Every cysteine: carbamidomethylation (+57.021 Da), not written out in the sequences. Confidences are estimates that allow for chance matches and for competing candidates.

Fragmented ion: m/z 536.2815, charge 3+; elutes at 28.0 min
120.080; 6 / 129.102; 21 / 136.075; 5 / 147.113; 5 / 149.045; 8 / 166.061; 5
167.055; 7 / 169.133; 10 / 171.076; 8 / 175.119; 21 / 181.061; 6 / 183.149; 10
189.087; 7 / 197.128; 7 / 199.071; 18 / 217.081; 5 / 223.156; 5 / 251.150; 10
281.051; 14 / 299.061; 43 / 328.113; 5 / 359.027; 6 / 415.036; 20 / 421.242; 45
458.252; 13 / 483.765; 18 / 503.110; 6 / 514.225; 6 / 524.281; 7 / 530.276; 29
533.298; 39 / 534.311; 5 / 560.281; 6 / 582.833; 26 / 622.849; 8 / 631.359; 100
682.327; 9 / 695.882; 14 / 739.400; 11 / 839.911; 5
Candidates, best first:
  ESEPVVKRPGESHR, very high
Formula: C67H111N23O23; Theoretical neutral mass: 1605.8223 Da; Mass error: +0.2 ppm; Cleavages seen: 8 of 13; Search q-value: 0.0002; Residues whose order the peaks leave open: K7-R8, P9-H13
Annotated peaks: PV-CO internal 169.133 | y1 175.119 | a2 189.087 | PV internal 197.128 | b2-H2O 199.071 | b2 217.081 | b3-H2O 328.113 | y11^3 421.242 | y8^2 483.765 | p-H2O^3 530.276 | y9^2 533.298 | y10^2 582.833 | y11-NH3^2 622.849 | y11^2 631.359 | y6 682.327 | y12^2 695.882 | y13^2 739.400

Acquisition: The sample is from Dicentrarchus labrax. Experimental condition: material: blood serum. The digesting enzyme was trypsin. Acquisition was done on Orbitrap Exploris 480.